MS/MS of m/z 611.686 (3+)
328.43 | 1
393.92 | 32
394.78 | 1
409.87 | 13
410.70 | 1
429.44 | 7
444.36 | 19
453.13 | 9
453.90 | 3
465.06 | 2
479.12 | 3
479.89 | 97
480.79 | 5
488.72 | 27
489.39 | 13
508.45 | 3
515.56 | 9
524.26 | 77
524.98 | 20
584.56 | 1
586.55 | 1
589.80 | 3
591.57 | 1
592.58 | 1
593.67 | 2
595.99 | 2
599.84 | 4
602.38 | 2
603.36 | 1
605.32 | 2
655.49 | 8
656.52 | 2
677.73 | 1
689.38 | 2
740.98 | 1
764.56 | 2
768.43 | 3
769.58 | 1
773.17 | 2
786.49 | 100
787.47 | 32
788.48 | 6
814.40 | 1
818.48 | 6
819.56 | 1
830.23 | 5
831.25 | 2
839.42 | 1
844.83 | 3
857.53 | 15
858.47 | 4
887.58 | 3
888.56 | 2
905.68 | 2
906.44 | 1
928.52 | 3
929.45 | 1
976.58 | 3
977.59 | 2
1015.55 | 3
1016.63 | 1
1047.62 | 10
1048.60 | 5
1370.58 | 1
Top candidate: [TMT6plex]-LAQLYSAAPSNSLIR 99%
PTMs: a TMT 6/10/11-plex tag on the N-terminus | Formula: C79[13C]4H138N21[15N]O24 | Theoretical neutral mass: 1832.0359 Da | Intensity explained: 80% | Bond coverage: 7 of 14 | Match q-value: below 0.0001 | Species: Homo sapiens | Measured neutral mass: 1832.036 Da | Order taken from the database: L1-L4, P9-S10, N11-I14
Fragment annotation:
* 602.38 = y5
* 786.49 = y7 +PS
* 393.92 = y7++
* 857.53 = y8 +A
* 429.44 = y8++
* 928.52 = y9 +A
* 465.06 = y9++
* 1015.55 = y10 +S
* 508.45 = y10++
* 589.80 = y11++ +Y
* 655.49 = b4
* 818.48 = b5 +Y
* 409.87 = b5++
* 976.58 = b7 +SA
* 488.72 = b7++
* 1047.62 = b8 +A
* 524.26 = b8++
* 830.23 = b14++
* 768.43 = y7-H2O
* 887.58 = b6-H2O
* 479.89 = b7-H2O++
* 515.56 = b8-H2O++
* 656.52 = b4 M+1
* 769.58 = y7-H2O M+1
* 787.47 = y7 M+1
* 819.56 = b5 M+1
* 858.47 = y8 M+1
* 929.45 = y9 M+1
* 977.59 = b7 M+1
* 1016.63 = y10 M+1
* 1048.60 = b8 M+1

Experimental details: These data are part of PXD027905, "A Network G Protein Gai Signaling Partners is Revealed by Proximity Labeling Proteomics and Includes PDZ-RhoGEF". Source organism: Homo sapiens. The peptides come from proteins digested with trypsin. The instrument was Orbitrap Fusion, and the fragmentation method was CID. Fragments were measured at unit resolution, so match them within 0.5 m/z.